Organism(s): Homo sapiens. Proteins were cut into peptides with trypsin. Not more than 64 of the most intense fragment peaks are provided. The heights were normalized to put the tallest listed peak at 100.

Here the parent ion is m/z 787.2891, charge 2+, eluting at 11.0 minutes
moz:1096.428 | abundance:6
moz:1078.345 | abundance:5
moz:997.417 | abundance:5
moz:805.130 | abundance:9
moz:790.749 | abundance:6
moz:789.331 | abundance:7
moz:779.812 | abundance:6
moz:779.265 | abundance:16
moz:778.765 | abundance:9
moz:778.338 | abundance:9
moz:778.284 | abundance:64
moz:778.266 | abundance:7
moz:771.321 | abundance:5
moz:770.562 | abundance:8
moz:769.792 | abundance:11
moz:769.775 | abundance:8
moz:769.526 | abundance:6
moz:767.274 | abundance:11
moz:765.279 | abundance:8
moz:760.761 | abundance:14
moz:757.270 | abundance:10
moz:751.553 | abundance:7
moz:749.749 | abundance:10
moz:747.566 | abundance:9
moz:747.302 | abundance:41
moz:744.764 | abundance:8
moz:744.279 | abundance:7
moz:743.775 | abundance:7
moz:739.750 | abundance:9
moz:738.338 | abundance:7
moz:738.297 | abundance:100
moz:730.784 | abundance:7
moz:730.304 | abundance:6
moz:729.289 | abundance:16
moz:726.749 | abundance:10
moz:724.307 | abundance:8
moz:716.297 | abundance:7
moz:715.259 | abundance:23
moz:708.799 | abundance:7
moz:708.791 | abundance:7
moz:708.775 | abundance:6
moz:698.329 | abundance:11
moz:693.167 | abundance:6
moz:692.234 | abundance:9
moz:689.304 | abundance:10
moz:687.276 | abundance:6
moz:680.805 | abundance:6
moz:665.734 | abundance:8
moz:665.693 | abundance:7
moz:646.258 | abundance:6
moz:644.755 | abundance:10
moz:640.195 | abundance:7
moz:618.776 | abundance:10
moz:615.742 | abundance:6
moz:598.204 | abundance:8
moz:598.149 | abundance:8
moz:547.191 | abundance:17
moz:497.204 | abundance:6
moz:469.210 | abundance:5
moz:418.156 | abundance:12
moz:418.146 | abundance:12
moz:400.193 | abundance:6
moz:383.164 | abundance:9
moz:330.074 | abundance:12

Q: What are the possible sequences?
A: SGTHNMY(ph)REY(ph)R 95%

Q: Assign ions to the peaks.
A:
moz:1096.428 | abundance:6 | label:n/a
moz:1078.345 | abundance:5 | label:n/a
moz:997.417 | abundance:5 | label:n/a
moz:805.130 | abundance:9 | label:n/a
moz:790.749 | abundance:6 | label:n/a
moz:789.331 | abundance:7 | label:n/a
moz:779.812 | abundance:6 | label:n/a
moz:779.265 | abundance:16 | label:precursor-NH3^2 M+1
moz:778.765 | abundance:9 | label:precursor-NH3^2
moz:778.338 | abundance:9 | label:n/a
moz:778.284 | abundance:64 | label:precursor-H2O^2
moz:778.266 | abundance:7 | label:n/a
moz:771.321 | abundance:5 | label:n/a
moz:770.562 | abundance:8 | label:n/a
moz:769.792 | abundance:11 | label:n/a
moz:769.775 | abundance:8 | label:n/a
moz:769.526 | abundance:6 | label:n/a
moz:767.274 | abundance:11 | label:n/a
moz:765.279 | abundance:8 | label:n/a
moz:760.761 | abundance:14 | label:n/a
moz:757.270 | abundance:10 | label:n/a
moz:751.553 | abundance:7 | label:n/a
moz:749.749 | abundance:10 | label:n/a
moz:747.566 | abundance:9 | label:n/a
moz:747.302 | abundance:41 | label:n/a
moz:744.764 | abundance:8 | label:n/a
moz:744.279 | abundance:7 | label:y10^2 M+1
moz:743.775 | abundance:7 | label:y10^2
moz:739.750 | abundance:9 | label:n/a
moz:738.338 | abundance:7 | label:n/a
moz:738.297 | abundance:100 | label:precursor-H3PO4^2
moz:730.784 | abundance:7 | label:n/a
moz:730.304 | abundance:6 | label:n/a
moz:729.289 | abundance:16 | label:n/a
moz:726.749 | abundance:10 | label:n/a
moz:724.307 | abundance:8 | label:n/a
moz:716.297 | abundance:7 | label:n/a
moz:715.259 | abundance:23 | label:y9^2
moz:708.799 | abundance:7 | label:n/a
moz:708.791 | abundance:7 | label:n/a
moz:708.775 | abundance:6 | label:n/a
moz:698.329 | abundance:11 | label:n/a
moz:693.167 | abundance:6 | label:n/a
moz:692.234 | abundance:9 | label:n/a
moz:689.304 | abundance:10 | label:n/a
moz:687.276 | abundance:6 | label:n/a
moz:680.805 | abundance:6 | label:n/a
moz:665.734 | abundance:8 | label:n/a
moz:665.693 | abundance:7 | label:n/a
moz:646.258 | abundance:6 | label:n/a
moz:644.755 | abundance:10 | label:n/a
moz:640.195 | abundance:7 | label:n/a
moz:618.776 | abundance:10 | label:n/a
moz:615.742 | abundance:6 | label:n/a
moz:598.204 | abundance:8 | label:n/a
moz:598.149 | abundance:8 | label:n/a
moz:547.191 | abundance:17 | label:y3
moz:497.204 | abundance:6 | label:b5
moz:469.210 | abundance:5 | label:a5
moz:418.156 | abundance:12 | label:n/a
moz:418.146 | abundance:12 | label:y2
moz:400.193 | abundance:6 | label:n/a
moz:383.164 | abundance:9 | label:b4
moz:330.074 | abundance:12 | label:n/a

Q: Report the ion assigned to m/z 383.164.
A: You are looking at b4 at m/z 383.164, which corresponds to the first 4 residues (SGTH), charge 1+.

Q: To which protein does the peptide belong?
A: Large ribosomal subunit protein eL20 (RPL18A, Q02543), residues 88 to 98.

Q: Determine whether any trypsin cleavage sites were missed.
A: The count is 1, after R8.

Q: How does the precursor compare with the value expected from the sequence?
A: Computed m/z 787.2864, giving +3.5 ppm error.